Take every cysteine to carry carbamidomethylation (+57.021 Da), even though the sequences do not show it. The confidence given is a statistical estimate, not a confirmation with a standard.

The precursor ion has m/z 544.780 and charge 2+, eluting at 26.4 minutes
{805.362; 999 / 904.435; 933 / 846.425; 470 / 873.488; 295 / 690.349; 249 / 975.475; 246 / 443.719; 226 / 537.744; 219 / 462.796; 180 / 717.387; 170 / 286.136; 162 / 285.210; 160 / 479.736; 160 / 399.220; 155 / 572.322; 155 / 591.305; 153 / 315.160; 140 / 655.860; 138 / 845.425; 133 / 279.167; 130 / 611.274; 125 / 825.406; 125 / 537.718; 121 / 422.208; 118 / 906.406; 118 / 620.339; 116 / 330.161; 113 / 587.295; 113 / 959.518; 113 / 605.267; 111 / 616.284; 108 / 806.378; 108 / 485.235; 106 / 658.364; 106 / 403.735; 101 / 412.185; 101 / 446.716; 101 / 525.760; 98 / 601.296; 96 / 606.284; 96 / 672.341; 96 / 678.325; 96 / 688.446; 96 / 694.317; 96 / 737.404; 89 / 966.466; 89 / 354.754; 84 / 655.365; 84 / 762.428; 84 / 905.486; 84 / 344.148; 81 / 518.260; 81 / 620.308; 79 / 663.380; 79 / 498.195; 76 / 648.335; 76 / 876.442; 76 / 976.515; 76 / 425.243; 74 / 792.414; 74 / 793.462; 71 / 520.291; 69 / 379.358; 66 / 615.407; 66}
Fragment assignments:
518.26,y(4)
690.35,y(6)
805.36,y(7)
904.44,y(8)
975.48,y(9)
399.22,b(4)
601.30,y(5)-H2O
672.34,y(6)-H2O
443.72,y(8)-H2O(2+)
479.74,y(9)-NH3(2+)
Leading candidate: LAVDATDLDR (confidence 99%)
Mods: none
Theoretical neutral mass: 1087.5510 Da
From protein: M61 glycyl aminopeptidase (CCNA_03146, A0A0H3CCH2)
Residues: 59-68
Organism: Caulobacter vibrioides
Precursor neutral mass: 1087.545 Da

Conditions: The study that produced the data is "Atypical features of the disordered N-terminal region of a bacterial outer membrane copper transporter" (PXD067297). The analysed material came from Caulobacter vibrioides NA1000. Caulobacter vibrioides strains with mutated or truncated PcoB (outer membrane copper transporter) and PcoA were compared by proteomics of periplasmic/outer membrane fractions. The study asks how the PcoB N-terminal domain affects PcoA and PcoB abundance and stability. Experimental condition: strain: NA1000; medium: PYE. Proteolytic enzyme: trypsin. Which instrument? timsTOF Pro.